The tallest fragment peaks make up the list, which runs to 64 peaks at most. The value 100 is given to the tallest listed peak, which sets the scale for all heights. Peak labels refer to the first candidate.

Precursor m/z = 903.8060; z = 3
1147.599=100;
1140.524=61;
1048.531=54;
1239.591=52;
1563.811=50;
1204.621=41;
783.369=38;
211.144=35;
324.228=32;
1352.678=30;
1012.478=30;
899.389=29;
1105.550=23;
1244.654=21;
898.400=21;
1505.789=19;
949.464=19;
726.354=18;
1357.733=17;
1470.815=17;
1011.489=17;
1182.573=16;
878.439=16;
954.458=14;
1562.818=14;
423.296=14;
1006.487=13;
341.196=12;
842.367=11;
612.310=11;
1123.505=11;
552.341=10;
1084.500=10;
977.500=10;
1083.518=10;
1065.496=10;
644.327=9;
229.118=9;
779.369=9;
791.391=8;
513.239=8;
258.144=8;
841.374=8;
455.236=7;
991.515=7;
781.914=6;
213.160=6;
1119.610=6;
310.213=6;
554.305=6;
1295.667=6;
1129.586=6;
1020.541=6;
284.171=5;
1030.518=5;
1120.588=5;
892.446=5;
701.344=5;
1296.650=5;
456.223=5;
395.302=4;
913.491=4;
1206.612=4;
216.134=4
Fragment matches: 211.144 int(PI), 213.160 int(LV), 216.134 b2, 229.118 int(VE), 258.144 int(TGV), 284.171 y2, 310.213 int(VPI), 324.228 int(PIL), 341.196 y3, 423.296 int(VPIL), 455.236 y4, 552.341 int(PILVE), 554.305 y5, 644.327 b6, 726.354 y6, 781.914 y14 2+, 783.369 y7, 791.391 b7, 892.446 b8, 898.400 y8, 949.464 b9, 1011.489 y9, 1020.541 a10, 1030.518 b10-H2O, 1048.531 b10, 1119.610 a11, 1123.505 y10-NH3, 1129.586 b11-H2O, 1140.524 y10, 1147.599 b11, 1204.621 b23-H2O 2+, 1239.591 y11, 1244.654 b12, 1352.678 y12, 1357.733 b13, 1470.815 b14, 1562.818 y14
Peptide: SKGEELFTGVVPILVELDGD[Carbamidomethyl]VNGHK
Chance of being right: 70%
Other contenders: SKGEELFTGVVPILVELD[Carbamidomethyl]GDVNGHK 15%
The site of the modification is ambiguous.
Protein match: Green fluorescent protein (GFP, P42212); Residues: 2-26; Neutral mass: 2708.396 Da

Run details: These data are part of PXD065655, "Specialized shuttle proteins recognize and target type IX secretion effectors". The sample comes from Flavobacterium johnsoniae. Recorded for this sample: strain: CJ1827 (streptomycin-resistant derivative of ATCC 17061); material: cell lysate; medium: Casitone Yeast Extract (CYE); extract: anti-GFP co-immunoprecipitation after DSSO cross-linking. The digestion used trypsin. Recorded on Q Exactive Plus. These are deconvoluted peaks, so an ion of higher charge, the precursor included, can appear at its 1+ m/z.